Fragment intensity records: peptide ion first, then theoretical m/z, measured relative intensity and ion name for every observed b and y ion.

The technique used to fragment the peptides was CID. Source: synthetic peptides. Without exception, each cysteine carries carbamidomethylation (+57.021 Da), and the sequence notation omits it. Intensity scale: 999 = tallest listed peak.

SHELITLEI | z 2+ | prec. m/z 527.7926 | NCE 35
* [225.10,18] b2
* [234.12,1] b4^2
* [261.14,120] y2
* [341.18,4] b6^2
* [354.14,8] b3
* [374.23,58] y3
* [397.72,80] b7^2
* [462.25,999] b8^2
* [467.22,35] b4
* [475.28,254] y4
* [484.28,7] y8^2
* [580.31,344] b5
* [588.36,22] y5
* [681.36,115] b6
* [701.44,3] y6
* [794.44,337] b7
* [830.49,3] y7
* [923.48,542] b8
* [967.55,1] y8

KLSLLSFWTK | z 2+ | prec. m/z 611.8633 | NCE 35
* [242.19,73] b2
* [248.16,56] y2
* [321.71,1] b6^2
* [329.22,19] b3
* [391.22,1] y6^2
* [395.25,4] b7^2
* [434.24,64] y3
* [442.30,51] b4
* [488.29,4] b8^2
* [538.81,37] b9^2
* [547.82,8] y9^2
* [555.39,121] b5
* [581.31,103] y4
* [642.42,36] b6
* [668.34,327] y5
* [781.42,280] y6
* [789.49,60] b7
* [894.51,140] y7
* [975.57,113] b8
* [981.54,999] y8
* [1076.61,150] b9
* [1094.62,613] y9

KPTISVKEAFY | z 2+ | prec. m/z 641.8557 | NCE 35
* [182.08,11] y1
* [226.15,245] b2
* [264.16,4] b5^2
* [327.20,23] b3
* [329.15,180] y2
* [329.17,180] y5^2
* [377.74,35] b7^2
* [400.19,34] y3
* [422.22,61] y7^2
* [440.29,203] b4
* [442.27,91] b8^2
* [477.78,98] b9^2
* [478.76,46] y8^2
* [527.32,88] b5
* [529.23,96] y4
* [529.28,96] y9^2
* [551.32,999] b10^2
* [577.81,245] y10^2
* [626.39,377] b6
* [657.32,114] y5
* [754.48,138] b7
* [756.39,97] y6
* [843.42,258] y7
* [883.52,97] b8
* [954.56,226] b9
* [956.51,126] y8
* [1057.56,178] y9
* [1101.63,68] b10
* [1154.61,223] y10

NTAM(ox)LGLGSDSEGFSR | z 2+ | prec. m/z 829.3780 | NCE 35
* [262.15,35] y2
* [287.14,13] b3
* [409.22,27] y3
* [434.17,83] b4
* [442.69,3] y8^2
* [466.24,144] y4
* [471.20,5] y9^2
* [547.25,93] b5
* [556.25,3] y11^2
* [595.28,58] y5
* [604.28,61] b6
* [612.80,29] y12^2
* [682.32,162] y6
* [686.31,137] y13^2
* [717.36,223] b7
* [721.83,231] y14^2
* [772.36,66] y15^2
* [774.38,79] b8
* [797.34,304] y7
* [861.41,56] b9
* [884.37,240] y8
* [941.40,999] y9
* [976.44,43] b10
* [1054.48,208] y10
* [1063.47,35] b11
* [1111.50,669] y11
* [1192.52,72] b12
* [1224.59,322] y12
* [1249.54,27] b13
* [1371.62,175] y13
* [1396.60,80] b14
* [1442.66,33] y14
* [1483.64,24] b15

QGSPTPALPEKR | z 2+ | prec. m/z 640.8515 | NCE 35
* [186.09,23] b2
* [273.12,141] b3
* [303.21,612] y2
* [357.22,45] y6^2
* [370.17,44] b4
* [405.75,176] y7^2
* [432.26,38] y3
* [456.27,80] y8^2
* [471.22,158] b5
* [504.80,690] y9^2
* [529.31,931] y4
* [548.31,313] y10^2
* [568.27,122] b6
* [713.43,62] y6
* [752.39,375] b8
* [810.48,999] y7
* [849.45,27] b9
* [911.53,80] y8
* [978.49,223] b10
* [1008.58,748] y9
* [1095.62,62] y10
* [1106.58,103] b11
* [1152.64,48] y11

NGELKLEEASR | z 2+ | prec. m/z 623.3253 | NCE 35
* [172.07,1] b2
* [175.12,9] y1
* [262.15,42] y2
* [296.14,1] y5^2
* [301.11,315] b3
* [328.19,8] b6^2
* [333.19,137] y3
* [414.20,131] b4
* [416.73,76] y7^2
* [457.23,4] b8^2
* [462.23,243] y4
* [473.27,234] y8^2
* [492.75,24] b9^2
* [536.27,7] b10^2
* [537.79,64] y9^2
* [542.29,49] b5
* [566.30,205] y10^2
* [591.27,547] y5
* [655.38,149] b6
* [704.36,999] y6
* [784.42,89] b7
* [832.45,625] y7
* [913.46,97] b8
* [945.54,421] y8
* [984.50,53] b9
* [1071.53,28] b10
* [1074.58,22] y9
* [1131.60,4] y10

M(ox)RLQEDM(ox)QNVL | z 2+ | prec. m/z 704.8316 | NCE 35
* [231.17,4] y2
* [304.14,9] b2
* [337.67,1] b5^2
* [345.21,4] y3
* [417.23,8] b3
* [468.70,1] b7^2
* [473.27,6] y4
* [532.73,9] b8^2
* [545.29,39] b4
* [589.75,143] b9^2
* [620.31,8] y5
* [631.31,148] y10^2
* [639.28,999] b10^2
* [674.33,37] b5
* [735.33,7] y6
* [789.36,26] b6
* [864.38,12] y7
* [936.39,22] b7
* [992.44,6] y8
* [1064.45,23] b8
* [1105.52,11] y9
* [1178.49,14] b9
* [1261.62,1] y10
* [1277.56,1] b10

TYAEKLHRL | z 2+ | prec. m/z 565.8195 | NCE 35
* [265.12,215] b2
* [269.68,4] y4^2
* [288.20,150] y2
* [297.15,1] b5^2
* [333.72,60] y5^2
* [336.16,131] b3
* [398.25,33] y6^2
* [422.22,2] b7^2
* [425.26,539] y3
* [433.76,671] y7^2
* [465.20,123] b4
* [500.27,560] b8^2
* [515.30,153] y8^2
* [538.35,999] y4
* [593.29,41] b5
* [666.44,352] y5
* [706.38,183] b6
* [795.48,231] y6
* [843.44,109] b7
* [866.52,390] y7
* [999.54,3] b8
* [1029.58,5] y8

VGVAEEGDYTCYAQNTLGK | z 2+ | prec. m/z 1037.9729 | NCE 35
* [317.22,54] y3
* [327.20,32] b4
* [418.27,141] y4
* [456.25,123] b5
* [532.31,251] y5
* [578.28,29] y10^2
* [585.29,119] b6
* [642.31,51] b7
* [660.37,352] y6
* [717.32,47] y12^2
* [731.40,597] y7
* [757.34,323] b8
* [810.35,58] y14^2
* [894.47,541] y8
* [910.39,235] y16^2
* [920.40,299] b9
* [959.93,201] y17^2
* [988.44,163] y18^2
* [1021.45,265] b10
* [1054.50,592] y9
* [1155.55,999] y10
* [1181.48,162] b11
* [1318.61,613] y11
* [1344.54,228] b12
* [1415.58,218] b13
* [1433.64,283] y12
* [1490.66,869] y13
* [1543.64,303] b14
* [1619.70,445] y14
* [1657.68,121] b15
* [1748.74,140] y15
* [1758.73,59] b16
* [1819.78,27] y16
* [1871.81,205] b17
* [1928.83,66] b18
* [1975.87,3] y18